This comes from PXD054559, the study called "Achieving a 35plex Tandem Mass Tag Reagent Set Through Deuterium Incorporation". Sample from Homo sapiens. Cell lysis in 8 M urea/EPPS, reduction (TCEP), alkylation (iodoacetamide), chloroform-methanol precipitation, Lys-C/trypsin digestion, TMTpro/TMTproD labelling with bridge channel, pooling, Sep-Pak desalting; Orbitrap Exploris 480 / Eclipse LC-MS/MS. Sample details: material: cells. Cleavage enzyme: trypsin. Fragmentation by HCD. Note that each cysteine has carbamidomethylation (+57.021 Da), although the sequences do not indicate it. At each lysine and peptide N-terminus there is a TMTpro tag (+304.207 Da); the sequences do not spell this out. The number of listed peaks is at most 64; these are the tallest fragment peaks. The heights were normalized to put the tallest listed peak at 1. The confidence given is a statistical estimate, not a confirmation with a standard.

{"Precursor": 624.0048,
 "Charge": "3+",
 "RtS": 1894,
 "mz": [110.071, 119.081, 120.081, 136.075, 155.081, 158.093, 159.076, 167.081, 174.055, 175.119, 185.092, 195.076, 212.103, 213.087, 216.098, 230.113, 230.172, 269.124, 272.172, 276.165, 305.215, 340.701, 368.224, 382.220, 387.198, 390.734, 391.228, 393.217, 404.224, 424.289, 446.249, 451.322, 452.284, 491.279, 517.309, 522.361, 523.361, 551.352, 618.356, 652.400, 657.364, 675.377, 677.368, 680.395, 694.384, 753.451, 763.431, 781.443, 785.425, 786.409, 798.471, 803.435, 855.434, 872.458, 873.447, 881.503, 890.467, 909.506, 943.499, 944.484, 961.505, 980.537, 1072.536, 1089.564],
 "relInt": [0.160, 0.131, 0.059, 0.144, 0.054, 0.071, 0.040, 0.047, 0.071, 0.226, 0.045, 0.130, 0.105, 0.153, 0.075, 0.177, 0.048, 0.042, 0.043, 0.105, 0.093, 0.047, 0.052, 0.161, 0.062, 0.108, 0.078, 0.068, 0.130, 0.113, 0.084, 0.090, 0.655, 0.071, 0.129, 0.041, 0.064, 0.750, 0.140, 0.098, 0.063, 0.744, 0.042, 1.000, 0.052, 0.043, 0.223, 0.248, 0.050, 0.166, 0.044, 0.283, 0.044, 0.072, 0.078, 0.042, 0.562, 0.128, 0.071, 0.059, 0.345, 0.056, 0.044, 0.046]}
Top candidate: FVETQASQGTLQTR
ID confidence: near certain
Chemical formula: C74[13C]7H133N21[15N]2O27; Precursor mass error: +0.5 ppm; Intensity explained: 79%; Precursor neutral mass: 1868.993 Da; Termini: one end was not made by the enzyme; Order not shown by the fragments: none
Assignments: 120.081 -> imm(F) | 158.093 -> y1-NH3 | 159.076 -> internal AS | 175.119 -> y1 | 212.103 -> internal TQ-H2O | 216.098 -> internal SQ | 230.113 -> internal TQ | 276.165 -> y2 | 305.215 -> cleaved tag | 387.198 -> y3-NH3 | 393.217 -> y7-H2O++ | 404.224 -> y3 | 424.289 -> a1 | 452.284 -> b1 | 517.309 -> y4 | 523.361 -> a2 | 551.352 -> b2 | 618.356 -> y5 | 652.400 -> a3 | 657.364 -> y6-H2O | 675.377 -> y6 | 680.395 -> b3 | 753.451 -> a4 | 763.431 -> b4-H2O | 781.443 -> b4 | 785.425 -> y7-H2O | 786.409 -> y7-NH3 | 803.435 -> y7 | 872.458 -> y8-H2O | 873.447 -> y8-NH3 | 881.503 -> a5 | 890.467 -> y8 | 909.506 -> b5 | 943.499 -> y9-H2O | 944.484 -> y9-NH3 | 961.505 -> y9 | 980.537 -> b6 | 1072.536 -> y10-NH3 | 1089.564 -> y10